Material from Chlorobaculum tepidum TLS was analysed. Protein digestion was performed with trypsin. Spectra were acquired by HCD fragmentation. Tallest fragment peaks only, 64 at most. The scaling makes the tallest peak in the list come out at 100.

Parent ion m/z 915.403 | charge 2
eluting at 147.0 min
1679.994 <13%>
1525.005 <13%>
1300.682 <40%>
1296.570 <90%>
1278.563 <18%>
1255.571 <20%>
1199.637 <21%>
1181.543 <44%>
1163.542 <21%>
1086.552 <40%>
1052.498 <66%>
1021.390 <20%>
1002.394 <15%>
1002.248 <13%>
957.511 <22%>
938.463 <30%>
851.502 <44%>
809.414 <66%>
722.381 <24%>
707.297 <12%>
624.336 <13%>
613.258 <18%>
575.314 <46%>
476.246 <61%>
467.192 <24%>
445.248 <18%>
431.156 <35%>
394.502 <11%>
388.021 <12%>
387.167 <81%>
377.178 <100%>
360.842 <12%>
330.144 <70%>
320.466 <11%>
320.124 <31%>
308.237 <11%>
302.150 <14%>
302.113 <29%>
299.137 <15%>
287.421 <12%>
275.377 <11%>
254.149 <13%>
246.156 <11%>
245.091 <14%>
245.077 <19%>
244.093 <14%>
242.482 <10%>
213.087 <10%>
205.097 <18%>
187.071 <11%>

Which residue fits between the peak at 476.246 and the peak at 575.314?
The separation is 99.068, consistent with valine (V) at residue mass 99.068.

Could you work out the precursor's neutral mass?
The neutral mass is 1828.791 Da, from (m/z − 1.00728) × 2.

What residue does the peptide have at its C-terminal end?
R, arginine.

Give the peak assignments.
377.178	y3 +SDR
476.246	y4 +V
575.314	y5 +V
722.381	y6 +F
809.414	y7 +S
938.463	y8 +E
1052.498	y9 +N
1181.543	y10 +E
1296.570	y11 +D
330.144	b3 +(pyro)-QAF
387.167	b4 +G
1021.390	b9
1163.542	y10-H2O
1278.563	y11-H2O
302.150	a3
205.097	int(FG)
244.093	int(EN)
245.077	int(DE)
320.124	int(GFD)
467.192	int(FGFD)

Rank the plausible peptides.
(pyro)-QAFGFDENESFVVSDR [confident]

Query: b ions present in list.
b3, b4 and b9.

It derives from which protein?
Transketolase (tkt, Q8KBB9), residues 296 to 311.